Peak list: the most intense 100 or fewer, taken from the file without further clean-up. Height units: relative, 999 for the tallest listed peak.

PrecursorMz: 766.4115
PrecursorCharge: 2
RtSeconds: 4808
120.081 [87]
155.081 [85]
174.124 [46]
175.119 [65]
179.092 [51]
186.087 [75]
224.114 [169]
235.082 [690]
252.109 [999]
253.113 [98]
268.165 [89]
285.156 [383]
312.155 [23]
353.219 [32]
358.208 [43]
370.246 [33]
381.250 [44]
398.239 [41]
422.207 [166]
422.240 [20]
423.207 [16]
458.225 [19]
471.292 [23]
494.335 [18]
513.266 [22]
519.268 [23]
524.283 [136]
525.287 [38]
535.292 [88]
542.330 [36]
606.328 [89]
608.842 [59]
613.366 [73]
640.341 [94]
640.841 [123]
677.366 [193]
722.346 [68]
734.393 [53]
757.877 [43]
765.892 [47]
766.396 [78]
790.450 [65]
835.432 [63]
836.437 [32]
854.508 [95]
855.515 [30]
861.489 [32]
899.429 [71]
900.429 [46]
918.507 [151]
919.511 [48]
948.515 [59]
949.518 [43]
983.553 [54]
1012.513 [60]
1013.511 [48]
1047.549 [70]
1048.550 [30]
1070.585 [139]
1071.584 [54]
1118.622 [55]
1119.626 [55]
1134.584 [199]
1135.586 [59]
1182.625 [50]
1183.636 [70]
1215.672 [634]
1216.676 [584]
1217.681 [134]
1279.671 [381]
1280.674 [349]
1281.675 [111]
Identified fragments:
b(3) 285.16
y(3)-CH4SO 358.21
a(4) 370.25
b(4) 398.24
y(3) 422.21
y(3) M+1 423.21
int QLSE 458.23
y(4)-CH4SO 471.29
y(10)²⁺ 524.28
y(4) 535.29
y(5)-CH4SO 542.33
y(5) 606.33
y(6)-CH4SO 613.37
y(6) 677.37
y(7) 790.45
y(9)-CH4SO 854.51
y(9)-CH4SO M+1 855.52
y(8) 861.49
y(9) 918.51
y(9) M+1 919.51
y(10)-CH4SO 983.55
y(10) 1047.55
y(10) M+1 1048.55
y(11)-CH4SO 1070.59
y(11)-CH4SO M+1 1071.58
y(11) 1134.58
y(11) M+1 1135.59
Peptide candidates: {"VGQLSEGAIAAIM[Oxidation]QK": "99%"}
Modified residues: oxidation on M13 | Molecular formula: C65H114N18O22S | Calculated mass: 1530.8076 Da | Mass error: +0.6 ppm | Backbone bonds with an ion: 10 of 14 | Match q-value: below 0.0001 | Order not shown by the fragments: V1-Q3, M13-K15

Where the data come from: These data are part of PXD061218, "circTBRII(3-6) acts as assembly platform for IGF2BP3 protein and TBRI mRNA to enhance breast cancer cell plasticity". Organism(s): Homo sapiens. The sample: strain: MDA-MB-231; material: cell lysate; extract: RNA pull-down with biotinylated antisense probe, on-bead tryptic digest. The digestion used trypsin. Setup: Orbitrap Exploris 480, HCD.